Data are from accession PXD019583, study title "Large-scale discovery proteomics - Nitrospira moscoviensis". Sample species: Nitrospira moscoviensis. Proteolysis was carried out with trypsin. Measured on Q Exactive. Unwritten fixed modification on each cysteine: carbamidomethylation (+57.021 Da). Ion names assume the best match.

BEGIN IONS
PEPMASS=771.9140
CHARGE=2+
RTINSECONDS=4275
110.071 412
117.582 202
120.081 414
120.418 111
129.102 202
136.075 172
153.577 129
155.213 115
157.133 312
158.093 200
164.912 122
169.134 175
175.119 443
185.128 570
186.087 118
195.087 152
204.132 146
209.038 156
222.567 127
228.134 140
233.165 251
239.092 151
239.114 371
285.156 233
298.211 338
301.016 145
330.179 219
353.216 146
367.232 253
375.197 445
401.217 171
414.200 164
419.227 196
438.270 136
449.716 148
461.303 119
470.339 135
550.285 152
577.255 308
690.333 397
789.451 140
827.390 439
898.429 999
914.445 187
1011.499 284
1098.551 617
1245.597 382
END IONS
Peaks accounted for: 110.071 [imm H]; 120.081 [imm F]; 157.133 [a2]; 158.093 [y1-17]; 175.119 [y1]; 185.128 [b2]; 298.211 [b3]; 375.197 [y3]; 414.200 [y7^2]; 419.227 [internal AIFS]; 449.716 [y8^2]; 577.255 [y5]; 690.333 [y6]; 827.390 [y7]; 898.429 [y8]; 1011.499 [y9]; 1098.551 [y10]; 1245.597 [y11]
First choice: LAIFSIAHLSDAER - 99%
PTMs: none
Chemical formula: C69H111N19O21
Calculated monoisotopic mass: 1541.8202 Da
Precursor error: -4.4 ppm
Matched intensity: 59%
Bond coverage: 10 of 13
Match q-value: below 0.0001
Source protein: ATP-binding protein (NITMOv2_0506, A0A0K2G8N2)
Location: 305-318
Species: Nitrospira moscoviensis
Precursor neutral mass: 1541.813 Da